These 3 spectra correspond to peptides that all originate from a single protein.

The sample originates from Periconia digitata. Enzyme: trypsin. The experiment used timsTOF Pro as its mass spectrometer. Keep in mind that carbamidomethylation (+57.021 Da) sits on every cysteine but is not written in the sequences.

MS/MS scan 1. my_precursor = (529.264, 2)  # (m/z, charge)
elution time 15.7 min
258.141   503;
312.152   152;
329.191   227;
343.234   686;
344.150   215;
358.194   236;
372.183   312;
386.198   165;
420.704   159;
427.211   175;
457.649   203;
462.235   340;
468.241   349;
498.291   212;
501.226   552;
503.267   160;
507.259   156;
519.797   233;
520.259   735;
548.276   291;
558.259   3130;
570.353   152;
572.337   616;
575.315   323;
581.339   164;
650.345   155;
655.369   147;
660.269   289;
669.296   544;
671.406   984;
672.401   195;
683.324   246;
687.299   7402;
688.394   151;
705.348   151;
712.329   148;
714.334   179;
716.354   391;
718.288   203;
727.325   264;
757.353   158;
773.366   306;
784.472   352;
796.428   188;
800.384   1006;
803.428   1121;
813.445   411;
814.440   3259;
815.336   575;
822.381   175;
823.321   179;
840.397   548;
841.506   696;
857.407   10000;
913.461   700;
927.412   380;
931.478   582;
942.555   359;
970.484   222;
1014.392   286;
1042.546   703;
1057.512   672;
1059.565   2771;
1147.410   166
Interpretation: SLGLEGGDGPR
Estimated confidence: very high
Ions assigned:
b_3	258.141
y_3	329.191
y_7^2+	344.150
parent-H2O^2+	520.259
y_6	558.259
y_7-H2O	669.296
y_7	687.299
y_8	800.384
y_9	857.407
y_10	970.484
parent	1057.512

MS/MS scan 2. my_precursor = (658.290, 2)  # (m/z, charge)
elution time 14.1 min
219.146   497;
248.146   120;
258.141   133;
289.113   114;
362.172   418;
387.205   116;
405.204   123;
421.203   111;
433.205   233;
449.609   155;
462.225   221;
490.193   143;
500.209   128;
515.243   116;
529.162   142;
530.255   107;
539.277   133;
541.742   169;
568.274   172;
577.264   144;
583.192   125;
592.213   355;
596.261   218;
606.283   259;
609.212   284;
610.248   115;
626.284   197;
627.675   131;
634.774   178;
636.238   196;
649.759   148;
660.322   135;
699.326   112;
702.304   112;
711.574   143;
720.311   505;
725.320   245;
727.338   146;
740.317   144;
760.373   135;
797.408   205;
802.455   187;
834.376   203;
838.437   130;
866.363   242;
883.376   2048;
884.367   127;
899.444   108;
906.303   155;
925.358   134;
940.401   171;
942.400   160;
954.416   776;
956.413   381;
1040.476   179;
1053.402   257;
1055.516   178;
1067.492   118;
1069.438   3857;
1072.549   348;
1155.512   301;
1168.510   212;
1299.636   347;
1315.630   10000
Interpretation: FVDAYEESGGNK
Estimated confidence: very high
Ions assigned:
a_2	219.146
b_3	362.172
b_4	433.205
y_5	462.225
a_5	568.274
b_5	596.261
y_7-H2O	702.304
y_7	720.311
b_6	725.320
y_8-NH3	866.363
y_8	883.376
y_9	954.416
y_10	1069.438
y_11	1168.510

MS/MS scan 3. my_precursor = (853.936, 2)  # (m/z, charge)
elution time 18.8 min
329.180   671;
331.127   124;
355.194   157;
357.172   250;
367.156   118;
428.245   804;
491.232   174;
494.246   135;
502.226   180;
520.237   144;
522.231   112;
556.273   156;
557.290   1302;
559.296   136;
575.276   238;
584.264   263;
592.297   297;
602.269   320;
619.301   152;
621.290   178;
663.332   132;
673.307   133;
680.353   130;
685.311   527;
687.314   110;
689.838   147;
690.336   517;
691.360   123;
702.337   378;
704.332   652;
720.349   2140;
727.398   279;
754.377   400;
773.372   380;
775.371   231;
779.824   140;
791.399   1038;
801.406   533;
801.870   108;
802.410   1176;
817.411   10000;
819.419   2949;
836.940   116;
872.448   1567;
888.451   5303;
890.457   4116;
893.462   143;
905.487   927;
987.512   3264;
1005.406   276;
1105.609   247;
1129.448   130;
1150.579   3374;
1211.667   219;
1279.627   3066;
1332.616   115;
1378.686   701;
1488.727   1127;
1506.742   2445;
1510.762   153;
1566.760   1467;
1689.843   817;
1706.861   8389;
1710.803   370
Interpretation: TVQVEYVAPQSQTTR
Estimated confidence: very high
Ions assigned:
b_3	329.180
QVE internal	357.172
b_4	428.245
QVEY internal	520.237
b_5	557.290
y_5-NH3	575.276
y_5	592.297
y_12^2+	689.838
b_6-H2O	702.337
b_6	720.349
b_7-H2O	801.406
y_7	817.411
b_7	819.419
b_8-H2O	872.448
y_8	888.451
b_8	890.457
b_9	987.512
y_10	1150.579
y_11	1279.627
y_12	1378.686
y_13-H2O	1488.727
y_13	1506.742
parent	1706.861

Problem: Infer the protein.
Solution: non-specific serine/threonine protein kinase (PDIGIT_LOCUS1592, A0A9W4U540).

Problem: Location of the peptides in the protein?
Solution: SLGLEGGDGPR (432-442), TVQVEYVAPQSQTTR (638-652), FVDAYEESGGNK (1009-1020).

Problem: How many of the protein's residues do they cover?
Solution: 38 of 1045 residues (4%).